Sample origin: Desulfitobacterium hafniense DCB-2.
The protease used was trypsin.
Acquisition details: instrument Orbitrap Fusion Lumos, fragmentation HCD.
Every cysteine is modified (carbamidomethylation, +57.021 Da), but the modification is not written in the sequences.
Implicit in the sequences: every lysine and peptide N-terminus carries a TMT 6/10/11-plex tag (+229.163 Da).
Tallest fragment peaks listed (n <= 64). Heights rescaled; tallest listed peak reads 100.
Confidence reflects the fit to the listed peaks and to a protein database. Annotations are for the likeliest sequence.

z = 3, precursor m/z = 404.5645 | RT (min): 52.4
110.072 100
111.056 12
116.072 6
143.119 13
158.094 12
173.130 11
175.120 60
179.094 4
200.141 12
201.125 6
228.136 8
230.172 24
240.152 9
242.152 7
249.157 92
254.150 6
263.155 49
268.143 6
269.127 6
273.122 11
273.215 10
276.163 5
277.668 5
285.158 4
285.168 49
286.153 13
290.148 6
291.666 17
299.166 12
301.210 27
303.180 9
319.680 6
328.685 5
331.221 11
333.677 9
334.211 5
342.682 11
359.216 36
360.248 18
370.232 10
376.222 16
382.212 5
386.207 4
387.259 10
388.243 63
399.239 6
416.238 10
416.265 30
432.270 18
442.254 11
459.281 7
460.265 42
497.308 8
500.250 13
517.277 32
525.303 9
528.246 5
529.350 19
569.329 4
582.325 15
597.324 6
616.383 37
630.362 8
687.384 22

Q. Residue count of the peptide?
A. Its length is 9 residues.

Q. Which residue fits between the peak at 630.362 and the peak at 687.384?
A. Subtraction gives 57.022, which matches the residue mass of glycine (G) (57.021).

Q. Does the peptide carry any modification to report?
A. No, none.

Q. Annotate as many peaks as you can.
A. 110.072: imm(H), 158.094: y1-NH3, 175.120: y1, 200.141: int IN-CO, 228.136: int IN, 230.172: intact tag, 254.150: b3-H2O++, 263.155: b3++, 273.122: y2-NH3, 273.215: a1, 285.158: int GIN, 290.148: y2, 291.666: b4++, 301.210: b1, 360.248: a2, 370.232: b2-H2O, 386.207: y3-NH3, 388.243: b2, 497.308: a3, 500.250: y4-NH3, 517.277: y4, 525.303: b3, 582.325: b4, 630.362: y5, 687.384: y6

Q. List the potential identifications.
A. {"ASHGINLDR": "99%"}

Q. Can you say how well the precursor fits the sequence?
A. A theoretical m/z of 404.5613 puts the error at +7.9 ppm.

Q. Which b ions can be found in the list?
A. b1, b2, b3 and b4.